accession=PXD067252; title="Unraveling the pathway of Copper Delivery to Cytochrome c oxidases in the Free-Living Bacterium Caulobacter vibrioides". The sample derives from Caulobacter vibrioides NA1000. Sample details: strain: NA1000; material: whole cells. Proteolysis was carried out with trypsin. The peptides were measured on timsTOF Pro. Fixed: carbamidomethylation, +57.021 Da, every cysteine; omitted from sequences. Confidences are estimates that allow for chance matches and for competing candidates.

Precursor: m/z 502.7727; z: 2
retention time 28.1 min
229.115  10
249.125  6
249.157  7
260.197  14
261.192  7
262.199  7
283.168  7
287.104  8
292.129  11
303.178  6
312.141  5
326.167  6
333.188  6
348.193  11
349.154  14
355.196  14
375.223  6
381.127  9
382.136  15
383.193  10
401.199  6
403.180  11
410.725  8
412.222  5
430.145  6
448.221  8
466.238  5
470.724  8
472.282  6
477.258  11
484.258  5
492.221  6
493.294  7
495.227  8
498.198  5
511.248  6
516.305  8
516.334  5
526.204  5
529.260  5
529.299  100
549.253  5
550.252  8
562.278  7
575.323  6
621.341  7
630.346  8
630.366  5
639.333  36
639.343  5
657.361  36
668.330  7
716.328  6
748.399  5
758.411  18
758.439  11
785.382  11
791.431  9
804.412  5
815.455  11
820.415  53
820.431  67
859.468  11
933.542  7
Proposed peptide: ALYQGPDLK
P(correct): 0.99
Close rivals: n/a
Modifications: none; Share of listed intensity explained: 34%; Cleavages seen: 6 of 8; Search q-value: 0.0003; From protein: histidine kinase (phyK, A0A0H3CDH4); Protein positions: 416-424; Order not shown by the fragments: A1-L2, L8-K9
Fragment annotation: 260.197 (y2), 348.193 (b3), 349.154 (internal YQG), 375.223 (y3), 383.193 (internal GPDL), 472.282 (y4), 529.299 (y5), 639.343 (y6-H2O), 657.361 (y6), 820.415 (y7)